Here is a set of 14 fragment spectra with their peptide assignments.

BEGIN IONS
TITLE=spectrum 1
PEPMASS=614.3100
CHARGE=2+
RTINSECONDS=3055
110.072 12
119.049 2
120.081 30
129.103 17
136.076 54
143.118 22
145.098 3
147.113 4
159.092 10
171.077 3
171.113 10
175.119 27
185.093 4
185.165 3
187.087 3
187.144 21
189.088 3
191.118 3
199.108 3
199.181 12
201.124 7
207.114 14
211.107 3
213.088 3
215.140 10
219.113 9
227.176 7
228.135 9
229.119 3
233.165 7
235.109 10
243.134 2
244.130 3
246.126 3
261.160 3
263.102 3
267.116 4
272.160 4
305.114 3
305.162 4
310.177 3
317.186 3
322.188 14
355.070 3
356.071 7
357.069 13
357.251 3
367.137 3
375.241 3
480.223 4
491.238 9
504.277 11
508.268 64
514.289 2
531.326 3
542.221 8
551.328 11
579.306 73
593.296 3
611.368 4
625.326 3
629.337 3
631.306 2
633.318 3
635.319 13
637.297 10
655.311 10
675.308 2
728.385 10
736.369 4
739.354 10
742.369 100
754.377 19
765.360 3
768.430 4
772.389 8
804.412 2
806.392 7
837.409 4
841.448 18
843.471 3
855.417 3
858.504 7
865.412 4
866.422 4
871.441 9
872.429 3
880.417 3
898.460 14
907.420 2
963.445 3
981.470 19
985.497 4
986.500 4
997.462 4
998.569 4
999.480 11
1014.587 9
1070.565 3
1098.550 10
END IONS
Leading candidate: [Acetyl]-VTSGVYAWFR - 0.99
Molecular formula: C59H82N14O15 | Calculated mass: 1226.6084 Da | Measured neutral mass: 1226.605 Da | Order not shown by the fragments: V1-T2, G4-V5
Fragment ions: 175.119: y1, 322.188: y2, 508.268: y3, 579.306: y4, 742.369: y5, 898.460: y7, 985.497: y8, 243.134: b2, 305.162: y2-NH3, 491.238: y3-NH3, 631.306: b6-H2O, 215.140: a2, 171.077: internal TS-H2O, 189.088: internal TS, 207.114: internal YA-CO, 235.109: internal YA, 244.130: internal SGV, 120.081: imm F, 136.076: imm Y, 159.092: imm W, 986.500: y8+i

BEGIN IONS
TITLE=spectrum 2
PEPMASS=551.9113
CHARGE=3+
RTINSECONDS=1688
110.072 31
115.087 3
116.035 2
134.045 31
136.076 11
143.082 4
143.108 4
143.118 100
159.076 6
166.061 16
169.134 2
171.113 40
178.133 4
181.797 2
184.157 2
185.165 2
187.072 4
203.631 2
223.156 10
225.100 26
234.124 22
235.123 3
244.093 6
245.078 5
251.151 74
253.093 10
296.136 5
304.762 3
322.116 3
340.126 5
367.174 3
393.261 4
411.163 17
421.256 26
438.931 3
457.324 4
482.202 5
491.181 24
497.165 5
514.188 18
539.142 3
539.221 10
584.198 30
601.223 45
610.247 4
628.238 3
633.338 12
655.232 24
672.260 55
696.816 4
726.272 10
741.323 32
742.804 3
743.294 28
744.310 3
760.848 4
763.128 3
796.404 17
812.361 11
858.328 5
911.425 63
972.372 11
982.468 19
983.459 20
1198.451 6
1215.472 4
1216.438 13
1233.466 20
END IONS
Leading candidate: AVIHPDYDAASHDQD - 0.99
Molecular formula: C70H100N20O27 | Calculated mass: 1652.7067 Da | Measured neutral mass: 1652.712 Da | Order not shown by the fragments: A1-V2, I3-H4, P5-D6, H12-D13
Fragment ions: 134.045: y1, 514.188: y4, 601.223: y5, 672.260: y6, 743.294: y7, 858.328: y8, 1233.466: y11, 171.113: b2, 421.256: b4, 633.338: b6, 796.404: b7, 911.425: b8, 982.468: b9, 696.816: b13(2+), 760.848: b14(2+), 116.035: y1-H2O, 244.093: y2-H2O, 245.078: y2-NH3, 497.165: y4-NH3, 584.198: y5-NH3, 655.232: y6-NH3, 726.272: y7-NH3, 1215.472: y11-H2O, 1216.438: y11-NH3, 143.118: a2, 393.261: a4, 115.087: internal AA-CO, 143.082: internal AA, 159.076: internal AS, 187.072: internal DA, 223.156: internal IH-CO, 225.100: internal SH, 251.151: internal IH, 253.093: internal HD, 296.136: internal ASH, 322.116: internal SHD-H2O, 340.126: internal SHD, 367.174: internal AASH, 411.163: internal ASHD, 491.181: internal PDYD, 110.072: imm H, 136.076: imm Y

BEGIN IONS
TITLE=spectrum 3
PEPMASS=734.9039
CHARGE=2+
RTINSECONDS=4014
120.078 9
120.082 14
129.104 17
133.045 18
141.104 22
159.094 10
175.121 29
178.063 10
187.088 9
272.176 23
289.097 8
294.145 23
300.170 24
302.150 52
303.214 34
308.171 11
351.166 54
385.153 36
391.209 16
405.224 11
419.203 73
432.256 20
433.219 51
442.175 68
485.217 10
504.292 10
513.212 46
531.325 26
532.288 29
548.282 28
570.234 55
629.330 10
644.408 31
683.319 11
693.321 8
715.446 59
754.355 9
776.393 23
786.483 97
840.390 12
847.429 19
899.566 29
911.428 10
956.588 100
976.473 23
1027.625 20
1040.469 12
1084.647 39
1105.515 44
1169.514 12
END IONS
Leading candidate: [Gln->pyro-Glu]-QLC[Carbamidomethyl]GAGLAAIVEKR - 0.99
Molecular formula: C63H109N19O19S | Calculated mass: 1467.7868 Da | Measured neutral mass: 1467.793 Da | Order not shown by the fragments: Q1-C3
Fragment ions: 175.121: y1, 303.214: y2, 432.256: y3, 531.325: y4, 644.408: y5, 715.446: y6, 786.483: y7, 899.566: y8, 956.588: y9, 1027.625: y10, 1084.647: y11, 385.153: b3, 442.175: b4, 513.212: b5, 570.234: b6, 683.319: b7, 754.355: b8, 485.217: a5, 289.097: internal C[Carbamidomethyl]GA

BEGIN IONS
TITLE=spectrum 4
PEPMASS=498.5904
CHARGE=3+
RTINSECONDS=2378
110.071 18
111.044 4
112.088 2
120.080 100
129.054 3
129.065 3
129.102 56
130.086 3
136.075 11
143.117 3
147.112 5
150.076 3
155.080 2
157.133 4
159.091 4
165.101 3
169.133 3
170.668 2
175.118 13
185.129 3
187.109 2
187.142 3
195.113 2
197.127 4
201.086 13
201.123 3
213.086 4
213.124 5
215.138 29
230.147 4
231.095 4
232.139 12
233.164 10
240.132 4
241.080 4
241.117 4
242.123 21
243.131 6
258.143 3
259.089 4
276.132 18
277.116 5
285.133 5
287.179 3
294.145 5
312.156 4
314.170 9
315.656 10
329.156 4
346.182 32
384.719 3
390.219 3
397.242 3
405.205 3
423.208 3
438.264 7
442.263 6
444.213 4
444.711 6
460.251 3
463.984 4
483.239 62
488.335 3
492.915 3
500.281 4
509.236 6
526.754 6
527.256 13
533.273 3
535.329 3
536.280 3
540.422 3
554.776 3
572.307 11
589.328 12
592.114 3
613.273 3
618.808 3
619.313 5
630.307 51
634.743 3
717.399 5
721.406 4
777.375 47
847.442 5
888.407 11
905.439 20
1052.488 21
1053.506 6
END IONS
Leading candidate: KEALFQFFHNGR - 0.99
Molecular formula: C70H100N20O17 | Calculated mass: 1492.7575 Da | Measured neutral mass: 1492.749 Da | Order not shown by the fragments: K1-E2, A3-L4
Fragment ions: 175.118: y1, 232.139: y2, 346.182: y3, 483.239: y4, 242.123: y4(2+), 630.307: y5, 315.656: y5(2+), 777.375: y6, 905.439: y7, 526.754: y8(2+), 618.808: y10(2+), 258.143: b2, 442.263: b4, 589.328: b5, 329.156: y3-NH3, 888.407: y7-NH3, 444.711: y7-NH3(2+), 240.132: b2-H2O, 241.117: b2-NH3, 312.156: b3-NH3, 213.124: b4-NH3(2+), 572.307: b5-NH3, 230.147: a2, 492.915: precursor-NH3(3+), 157.133: internal AL-CO, 185.129: internal AL, 201.086: internal EA, 276.132: internal FQ, 285.133: internal FH, 314.170: internal EAL, 460.251: internal ALFQ, 536.280: internal LFQF, 110.071: imm H, 112.088: imm R-NH3, 120.080: imm F, 619.313: y10(2+)+i

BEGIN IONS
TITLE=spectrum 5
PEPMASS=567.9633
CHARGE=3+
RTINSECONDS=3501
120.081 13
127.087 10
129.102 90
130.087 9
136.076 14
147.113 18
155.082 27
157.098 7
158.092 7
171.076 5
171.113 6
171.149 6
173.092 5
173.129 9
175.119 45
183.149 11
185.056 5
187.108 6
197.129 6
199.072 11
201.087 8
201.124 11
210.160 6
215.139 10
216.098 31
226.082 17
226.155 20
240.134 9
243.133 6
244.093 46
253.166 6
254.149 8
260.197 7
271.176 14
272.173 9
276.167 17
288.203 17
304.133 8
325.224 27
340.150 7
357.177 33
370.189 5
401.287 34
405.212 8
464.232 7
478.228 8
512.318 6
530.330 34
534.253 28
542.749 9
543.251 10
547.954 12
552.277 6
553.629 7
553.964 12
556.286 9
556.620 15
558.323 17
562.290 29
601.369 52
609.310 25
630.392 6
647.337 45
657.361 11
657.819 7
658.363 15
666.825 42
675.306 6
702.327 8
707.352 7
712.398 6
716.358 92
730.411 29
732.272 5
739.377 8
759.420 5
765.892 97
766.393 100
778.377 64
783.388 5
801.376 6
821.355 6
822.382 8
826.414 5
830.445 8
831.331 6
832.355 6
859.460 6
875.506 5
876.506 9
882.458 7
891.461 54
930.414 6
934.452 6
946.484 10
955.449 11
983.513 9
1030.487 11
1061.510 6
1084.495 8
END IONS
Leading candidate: [Carbamyl]-KVVDRDSEEAEIIR - 0.99
Molecular formula: C70H120N22O27 | Calculated mass: 1700.8693 Da | Measured neutral mass: 1700.868 Da | Order not shown by the fragments: none
Fragment ions: 175.119: y1, 288.203: y2, 401.287: y3, 530.330: y4, 601.369: y5, 730.411: y6, 859.460: y7, 946.484: y8, 1061.510: y9, 609.310: y10(2+), 666.825: y11(2+), 716.358: y12(2+), 765.892: y13(2+), 271.176: b2, 158.092: y1-NH3, 512.318: y4-H2O, 712.398: y6-H2O, 657.819: y11-H2O(2+), 707.352: y12-H2O(2+), 253.166: b2-H2O, 254.149: b2-NH3, 127.087: b2-H2O(2+), 739.377: b6-NH3, 370.189: b6-NH3(2+), 826.414: b7-NH3, 955.449: b8-NH3, 478.228: b8-NH3(2+), 1084.495: b9-NH3, 542.749: b9-NH3(2+), 562.290: precursor-NH3(3+), 543.251: b9-NH3(2+)+i, 766.393: y13(2+)+i

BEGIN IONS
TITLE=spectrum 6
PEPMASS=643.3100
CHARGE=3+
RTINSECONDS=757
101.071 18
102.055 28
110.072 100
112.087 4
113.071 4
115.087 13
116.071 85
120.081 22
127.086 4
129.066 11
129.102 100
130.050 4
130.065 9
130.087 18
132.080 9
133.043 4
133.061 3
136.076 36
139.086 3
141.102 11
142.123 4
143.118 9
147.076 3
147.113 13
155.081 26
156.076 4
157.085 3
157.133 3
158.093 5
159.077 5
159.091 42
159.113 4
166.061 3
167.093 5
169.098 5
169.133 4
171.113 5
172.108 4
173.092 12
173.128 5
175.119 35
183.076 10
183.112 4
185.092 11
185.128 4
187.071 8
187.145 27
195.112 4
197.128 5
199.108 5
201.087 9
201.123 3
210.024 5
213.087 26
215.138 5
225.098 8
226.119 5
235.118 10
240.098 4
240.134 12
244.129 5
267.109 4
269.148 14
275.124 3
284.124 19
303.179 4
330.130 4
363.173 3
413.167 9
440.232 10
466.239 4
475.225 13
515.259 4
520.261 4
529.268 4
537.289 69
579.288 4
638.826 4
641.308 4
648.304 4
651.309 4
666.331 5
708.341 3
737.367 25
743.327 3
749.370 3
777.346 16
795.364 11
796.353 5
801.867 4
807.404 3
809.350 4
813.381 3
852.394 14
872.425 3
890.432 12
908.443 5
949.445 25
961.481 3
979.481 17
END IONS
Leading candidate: EAEIAHGSLAPDAEPHQR - 0.90
Molecular formula: C81H126N26O29 | Calculated mass: 1926.9184 Da | Measured neutral mass: 1926.908 Da | Order not shown by the fragments: E1-A2, I4-H6, G7-S8
Fragment ions: 175.119: y1, 303.179: y2, 440.232: y3, 537.289: y4, 269.148: y4(2+), 666.331: y5, 737.367: y6, 852.394: y7, 949.445: y8, 475.225: y8(2+), 201.087: b2, 330.130: b3, 651.309: b6, 795.364: b8, 908.443: b9, 979.481: b10, 813.381: b16(2+), 158.093: y1-NH3, 520.261: y4-NH3, 183.076: b2-H2O, 777.346: b8-H2O, 890.432: b9-H2O, 961.481: b10-H2O, 102.055: a1, 173.092: a2, 284.124: internal APD, 413.167: internal PDAE, 101.071: imm Q, 110.072: imm H, 112.087: imm R-NH3

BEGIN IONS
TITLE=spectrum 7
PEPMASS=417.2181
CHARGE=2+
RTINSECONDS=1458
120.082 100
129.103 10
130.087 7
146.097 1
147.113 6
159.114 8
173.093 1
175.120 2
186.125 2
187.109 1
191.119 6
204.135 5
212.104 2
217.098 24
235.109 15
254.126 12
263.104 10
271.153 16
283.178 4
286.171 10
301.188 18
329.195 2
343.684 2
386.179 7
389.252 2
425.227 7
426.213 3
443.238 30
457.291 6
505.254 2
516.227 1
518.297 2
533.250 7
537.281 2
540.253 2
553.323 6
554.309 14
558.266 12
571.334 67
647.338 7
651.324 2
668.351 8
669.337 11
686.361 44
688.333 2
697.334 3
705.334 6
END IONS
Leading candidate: FDNRPGK - 0.99
Molecular formula: C36H56N12O11 | Calculated mass: 832.4192 Da | Measured neutral mass: 832.422 Da | Order not shown by the fragments: none
Fragment ions: 147.113: y1, 204.135: y2, 301.188: y3, 457.291: y4, 571.334: y5, 286.171: y5(2+), 686.361: y6, 343.684: y6(2+), 263.104: b2, 533.250: b4, 129.103: y1-H2O, 130.087: y1-NH3, 186.125: y2-H2O, 187.109: y2-NH3, 283.178: y3-H2O, 554.309: y5-NH3, 668.351: y6-H2O, 669.337: y6-NH3, 516.227: b4-NH3, 235.109: a2, 505.254: a4, 271.153: internal NR, 386.179: internal DNR, 425.227: internal NRPG, 120.082: imm F

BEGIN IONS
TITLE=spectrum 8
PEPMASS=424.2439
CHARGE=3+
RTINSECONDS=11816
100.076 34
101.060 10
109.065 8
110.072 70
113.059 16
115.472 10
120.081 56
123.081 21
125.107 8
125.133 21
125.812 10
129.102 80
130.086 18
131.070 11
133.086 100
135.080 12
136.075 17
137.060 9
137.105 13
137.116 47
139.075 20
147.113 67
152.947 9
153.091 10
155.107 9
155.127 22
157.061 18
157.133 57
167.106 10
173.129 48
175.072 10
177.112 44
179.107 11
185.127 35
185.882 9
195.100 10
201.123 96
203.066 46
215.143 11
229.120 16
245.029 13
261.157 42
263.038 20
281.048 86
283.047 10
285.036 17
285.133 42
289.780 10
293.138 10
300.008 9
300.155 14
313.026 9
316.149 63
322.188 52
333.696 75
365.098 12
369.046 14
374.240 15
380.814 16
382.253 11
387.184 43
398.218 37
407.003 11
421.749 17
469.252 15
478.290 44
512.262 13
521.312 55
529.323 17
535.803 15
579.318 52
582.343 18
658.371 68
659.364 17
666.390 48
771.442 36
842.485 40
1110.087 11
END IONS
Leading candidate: LSDLALHFLNK - 0.99
Molecular formula: C59H95N15O16 | Calculated mass: 1269.7081 Da | Measured neutral mass: 1269.710 Da | Order not shown by the fragments: none
Fragment ions: 147.113: y1, 261.157: y2, 374.240: y3, 521.312: y4, 658.371: y5, 771.442: y6, 842.485: y7, 421.749: y7(2+), 478.290: y8(2+), 535.803: y9(2+), 579.318: y10(2+), 201.123: b2, 316.149: b3, 129.102: y1-H2O, 130.086: y1-NH3, 173.129: a2, 300.155: internal DLA, 322.188: internal ALH, 398.218: internal LHF, 469.252: internal ALHF, 512.262: internal HFLN, 110.072: imm H, 120.081: imm F

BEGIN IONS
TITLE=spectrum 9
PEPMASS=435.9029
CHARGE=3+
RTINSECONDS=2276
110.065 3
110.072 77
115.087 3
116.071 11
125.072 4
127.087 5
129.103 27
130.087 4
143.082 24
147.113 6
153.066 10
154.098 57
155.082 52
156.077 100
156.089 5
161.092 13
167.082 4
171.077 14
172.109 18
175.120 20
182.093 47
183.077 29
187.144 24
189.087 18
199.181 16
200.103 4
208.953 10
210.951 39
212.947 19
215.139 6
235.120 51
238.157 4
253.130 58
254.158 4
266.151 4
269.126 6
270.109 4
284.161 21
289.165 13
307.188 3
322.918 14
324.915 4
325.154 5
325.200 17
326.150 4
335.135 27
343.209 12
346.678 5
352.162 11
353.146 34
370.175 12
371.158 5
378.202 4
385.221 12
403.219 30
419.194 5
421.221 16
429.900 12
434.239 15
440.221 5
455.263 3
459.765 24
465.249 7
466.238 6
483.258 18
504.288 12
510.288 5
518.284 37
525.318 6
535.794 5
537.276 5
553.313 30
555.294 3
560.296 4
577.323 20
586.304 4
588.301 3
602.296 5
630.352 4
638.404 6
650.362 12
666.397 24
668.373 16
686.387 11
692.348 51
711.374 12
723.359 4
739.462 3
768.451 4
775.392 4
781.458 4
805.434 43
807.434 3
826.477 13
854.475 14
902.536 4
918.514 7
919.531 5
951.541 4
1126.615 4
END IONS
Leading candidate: QASTLIDRPAPH - 0.99
Molecular formula: C56H92N18O18 | Calculated mass: 1304.6837 Da | Measured neutral mass: 1304.687 Da | Order not shown by the fragments: Q1-A2, P9-A10
Fragment ions: 156.077: y1, 253.130: y2, 421.221: y4, 577.323: y5, 289.165: y5(2+), 692.348: y6, 346.678: y6(2+), 805.434: y7, 403.219: y7(2+), 918.514: y8, 459.765: y8(2+), 510.288: y9(2+), 200.103: b2, 235.120: y2-H2O, 560.296: y5-NH3, 182.093: b2-H2O, 183.077: b2-NH3, 269.126: b3-H2O, 270.109: b3-NH3, 370.175: b4-H2O, 371.158: b4-NH3, 483.258: b5-H2O, 711.374: b7-H2O, 434.239: b8-H2O(2+), 518.284: b10-H2O(2+), 172.109: a2, 429.900: precursor-H2O(3+), 161.092: internal ST-CO, 171.077: internal ST-H2O, 187.144: internal TL-CO, 189.087: internal ST, 215.139: internal TL, 266.151: internal PAP, 325.200: internal RPA, 385.221: internal IDR, 110.072: imm H

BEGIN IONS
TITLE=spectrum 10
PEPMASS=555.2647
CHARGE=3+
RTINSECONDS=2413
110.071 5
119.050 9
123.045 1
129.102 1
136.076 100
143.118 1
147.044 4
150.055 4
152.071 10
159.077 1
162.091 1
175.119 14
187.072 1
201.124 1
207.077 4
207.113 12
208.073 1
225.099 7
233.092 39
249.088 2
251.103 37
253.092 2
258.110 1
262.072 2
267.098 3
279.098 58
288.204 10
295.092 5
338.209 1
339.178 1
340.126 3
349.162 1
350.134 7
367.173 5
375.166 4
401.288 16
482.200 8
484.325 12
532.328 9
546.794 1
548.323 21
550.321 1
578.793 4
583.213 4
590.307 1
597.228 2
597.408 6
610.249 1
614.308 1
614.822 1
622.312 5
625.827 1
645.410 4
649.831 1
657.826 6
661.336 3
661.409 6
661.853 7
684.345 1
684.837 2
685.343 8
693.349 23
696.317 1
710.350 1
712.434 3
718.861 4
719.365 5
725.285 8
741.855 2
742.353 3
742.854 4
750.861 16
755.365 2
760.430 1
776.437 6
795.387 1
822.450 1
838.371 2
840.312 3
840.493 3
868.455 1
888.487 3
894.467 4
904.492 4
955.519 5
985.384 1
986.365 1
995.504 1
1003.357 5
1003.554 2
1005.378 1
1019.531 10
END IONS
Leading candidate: YDAASHDQDIM[Oxidation]LLR - 0.99
Molecular formula: C70H110N20O25S | Calculated mass: 1662.7672 Da | Measured neutral mass: 1662.772 Da | Order not shown by the fragments: none
Fragment ions: 175.119: y1, 288.204: y2, 401.288: y3, 548.323: y4, 661.409: y5, 776.437: y6, 904.492: y7, 1019.531: y8, 578.793: y9(2+), 622.312: y10(2+), 657.826: y11(2+), 693.349: y12(2+), 750.861: y13(2+), 279.098: b2, 350.134: b3, 484.325: y4-CH4SO, 597.408: y5-CH4SO, 712.434: y6-CH4SO, 840.493: y7-CH4SO, 955.519: y8-CH4SO, 546.794: y9-CH4SO(2+), 590.307: y10-CH4SO(2+), 625.827: y11-CH4SO(2+), 684.345: y12-H2O(2+), 684.837: y12-NH3(2+), 718.861: y13-CH4SO(2+), 741.855: y13-H2O(2+), 742.353: y13-NH3(2+), 251.103: a2, 159.077: internal AS, 187.072: internal DA, 225.099: internal SH, 253.092: internal HD, 258.110: internal DAA, 340.126: internal SHD, 367.173: internal AASH, 110.071: imm H, 136.076: imm Y, 719.365: y13-CH4SO(2+)+i, 742.854: y13-NH3(2+)+i

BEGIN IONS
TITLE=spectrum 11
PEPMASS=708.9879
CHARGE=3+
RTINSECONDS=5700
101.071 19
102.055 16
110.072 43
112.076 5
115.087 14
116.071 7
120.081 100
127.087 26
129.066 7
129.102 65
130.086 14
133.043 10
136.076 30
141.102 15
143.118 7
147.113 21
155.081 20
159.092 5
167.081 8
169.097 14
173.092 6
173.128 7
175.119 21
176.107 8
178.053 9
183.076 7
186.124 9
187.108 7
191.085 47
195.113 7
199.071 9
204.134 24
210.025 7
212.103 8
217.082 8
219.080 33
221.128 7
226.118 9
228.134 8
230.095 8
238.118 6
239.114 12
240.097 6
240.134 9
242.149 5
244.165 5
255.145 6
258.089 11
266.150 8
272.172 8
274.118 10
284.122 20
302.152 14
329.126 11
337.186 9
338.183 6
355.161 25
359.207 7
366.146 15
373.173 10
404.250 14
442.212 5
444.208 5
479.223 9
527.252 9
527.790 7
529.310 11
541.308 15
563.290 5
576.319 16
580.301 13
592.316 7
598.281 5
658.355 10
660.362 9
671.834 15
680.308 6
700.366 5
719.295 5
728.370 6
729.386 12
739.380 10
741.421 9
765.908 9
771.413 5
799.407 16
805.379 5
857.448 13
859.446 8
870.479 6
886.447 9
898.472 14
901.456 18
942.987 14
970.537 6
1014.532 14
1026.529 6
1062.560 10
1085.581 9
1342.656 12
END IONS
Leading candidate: M[Oxidation]AFGGSSEPC[Carbamidomethyl]ALC[Carbamidomethyl]SLHSIGK - 0.99
Molecular formula: C88H141N25O30S3 | Calculated mass: 2123.9438 Da | Measured neutral mass: 2123.942 Da | Order not shown by the fragments: M1-A2, G4-E8, P9-C10, S14-L15, S17-I18
Fragment ions: 147.113: y1, 204.134: y2, 404.250: y4, 541.308: y5, 741.421: y7, 901.456: y8, 1014.532: y9, 1085.581: y10, 1342.656: y12, 671.834: y12(2+), 219.080: b2, 366.146: b3, 129.102: y1-H2O, 130.086: y1-NH3, 186.124: y2-H2O, 187.108: y2-NH3, 155.081: b2-CH4SO, 302.152: b3-CH4SO, 719.295: b8-CH4SO, 191.085: a2, 329.126: internal PC[Carbamidomethyl]A, 338.183: internal SLH, 442.212: internal PC[Carbamidomethyl]AL, 102.055: imm E, 110.072: imm H, 120.081: imm F, 133.043: imm C(cam)
Further peaks fit a co-eluting peptide: DVTRGQAAVQQLQAEGLSPR/3 at m/z 708.71, with 175.119: y1, 272.172: y2, 529.310: y5, 658.355: y6, 728.370: b7, 729.386: y7, 799.407: b8, 857.448: y8, 898.472: b9, 970.537: y9, 1026.529: b10

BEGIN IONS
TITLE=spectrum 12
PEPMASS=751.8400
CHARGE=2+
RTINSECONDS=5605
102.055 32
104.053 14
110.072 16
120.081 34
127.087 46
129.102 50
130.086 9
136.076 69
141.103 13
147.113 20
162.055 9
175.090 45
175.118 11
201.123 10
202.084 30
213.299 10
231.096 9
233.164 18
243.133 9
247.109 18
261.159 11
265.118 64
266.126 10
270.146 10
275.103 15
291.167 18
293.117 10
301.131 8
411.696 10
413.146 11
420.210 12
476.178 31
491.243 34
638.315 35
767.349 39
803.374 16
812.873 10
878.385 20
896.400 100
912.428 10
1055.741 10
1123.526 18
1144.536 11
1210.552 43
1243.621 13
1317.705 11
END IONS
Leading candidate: EYSNIEEFAEGSK - 0.99
Molecular formula: C65H95N15O26 | Calculated mass: 1501.6573 Da | Measured neutral mass: 1501.665 Da | Order not shown by the fragments: E1-Y2, N4-I5, G11-S12
Fragment ions: 147.113: y1, 291.167: y3, 420.210: y4, 491.243: y5, 638.315: y6, 767.349: y7, 896.400: y8, 1123.526: y10, 1210.552: y11, 293.117: b2, 129.102: y1-H2O, 130.086: y1-NH3, 878.385: y8-H2O, 275.103: b2-H2O, 476.178: b4-H2O, 102.055: a1, 265.118: a2, 202.084: internal SN, 243.133: internal IE, 120.081: imm F, 136.076: imm Y

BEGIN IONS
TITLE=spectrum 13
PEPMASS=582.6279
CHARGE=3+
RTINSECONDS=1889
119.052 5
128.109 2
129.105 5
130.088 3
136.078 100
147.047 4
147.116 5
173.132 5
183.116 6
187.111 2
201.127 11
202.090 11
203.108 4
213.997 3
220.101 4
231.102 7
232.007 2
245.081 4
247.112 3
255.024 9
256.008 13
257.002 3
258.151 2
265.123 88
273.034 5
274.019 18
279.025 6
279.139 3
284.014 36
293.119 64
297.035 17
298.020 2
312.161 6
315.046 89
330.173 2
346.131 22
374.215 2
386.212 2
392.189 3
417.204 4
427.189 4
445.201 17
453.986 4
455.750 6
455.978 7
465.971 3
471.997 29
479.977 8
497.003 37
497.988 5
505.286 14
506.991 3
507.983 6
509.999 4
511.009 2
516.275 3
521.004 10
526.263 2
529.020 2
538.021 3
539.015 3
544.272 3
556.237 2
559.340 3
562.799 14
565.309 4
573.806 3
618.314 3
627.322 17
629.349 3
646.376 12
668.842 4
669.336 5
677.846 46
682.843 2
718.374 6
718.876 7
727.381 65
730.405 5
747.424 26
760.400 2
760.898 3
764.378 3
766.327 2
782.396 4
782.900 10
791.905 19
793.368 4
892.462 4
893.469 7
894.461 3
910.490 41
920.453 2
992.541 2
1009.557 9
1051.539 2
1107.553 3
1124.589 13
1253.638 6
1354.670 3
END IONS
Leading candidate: YEVTEDVYTSRKKQ - 0.99
Molecular formula: C76H120N20O27 | Calculated mass: 1744.8632 Da | Measured neutral mass: 1744.862 Da | Order not shown by the fragments: Y8-Q14
Fragment ions: 910.490: y7, 455.750: y7(2+), 1009.557: y8, 505.286: y8(2+), 1124.589: y9, 562.799: y9(2+), 1253.638: y10, 627.322: y10(2+), 1354.670: y11, 677.846: y11(2+), 727.381: y12(2+), 791.905: y13(2+), 293.119: b2, 730.405: y6-NH3, 893.469: y7-NH3, 992.541: y8-NH3, 1107.553: y9-NH3, 618.314: y10-H2O(2+), 668.842: y11-H2O(2+), 669.336: y11-NH3(2+), 718.374: y12-H2O(2+), 718.876: y12-NH3(2+), 782.900: y13-H2O(2+), 265.123: a2, 136.078: imm Y

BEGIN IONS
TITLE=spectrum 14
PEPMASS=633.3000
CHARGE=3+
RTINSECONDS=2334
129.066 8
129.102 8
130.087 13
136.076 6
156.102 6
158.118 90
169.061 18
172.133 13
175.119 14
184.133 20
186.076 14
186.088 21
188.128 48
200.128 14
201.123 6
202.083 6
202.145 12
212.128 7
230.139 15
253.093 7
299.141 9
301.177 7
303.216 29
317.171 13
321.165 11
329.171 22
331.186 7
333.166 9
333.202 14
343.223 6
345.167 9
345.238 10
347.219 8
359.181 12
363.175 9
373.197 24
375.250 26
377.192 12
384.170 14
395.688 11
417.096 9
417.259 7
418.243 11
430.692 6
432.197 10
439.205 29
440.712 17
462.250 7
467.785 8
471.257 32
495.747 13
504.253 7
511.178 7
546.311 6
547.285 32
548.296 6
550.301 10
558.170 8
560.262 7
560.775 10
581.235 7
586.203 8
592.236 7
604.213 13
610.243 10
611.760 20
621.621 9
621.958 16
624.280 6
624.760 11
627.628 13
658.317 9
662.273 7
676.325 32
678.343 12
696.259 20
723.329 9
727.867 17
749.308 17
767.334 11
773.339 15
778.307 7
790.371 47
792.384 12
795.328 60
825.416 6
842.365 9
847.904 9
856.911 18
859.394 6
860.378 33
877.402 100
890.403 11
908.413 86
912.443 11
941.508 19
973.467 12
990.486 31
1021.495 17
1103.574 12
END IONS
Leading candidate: GQEEHDVLLSNEEDRK - 0.99
Molecular formula: C77H124N24O32 | Calculated mass: 1896.8813 Da | Measured neutral mass: 1896.878 Da | Order not shown by the fragments: G1-Q2, R15-K16
Fragment ions: 303.216: y2, 418.243: y3, 547.285: y4, 676.325: y5, 790.371: y6, 395.688: y6(2+), 877.402: y7, 439.205: y7(2+), 990.486: y8, 495.747: y8(2+), 1103.574: y9, 727.867: y12(2+), 792.384: y13(2+), 856.911: y14(2+), 186.088: b2, 581.235: b5, 696.259: b6, 795.328: b7, 908.413: b8, 1021.495: b9, 129.102: y1-H2O, 130.087: y1-NH3, 658.317: y5-H2O, 773.339: y6-NH3, 859.394: y7-H2O, 860.378: y7-NH3, 430.692: y7-NH3(2+), 973.467: y8-NH3, 847.904: y14-H2O(2+), 169.061: b2-NH3, 778.307: b7-NH3, 890.403: b8-H2O, 767.334: a7, 627.628: precursor-NH3(3+), 201.123: internal LS, 202.083: internal SN, 253.093: internal HD, 511.178: internal EEHD

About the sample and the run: Sample organism: Homo sapiens. Precursors were fragmented using HCD.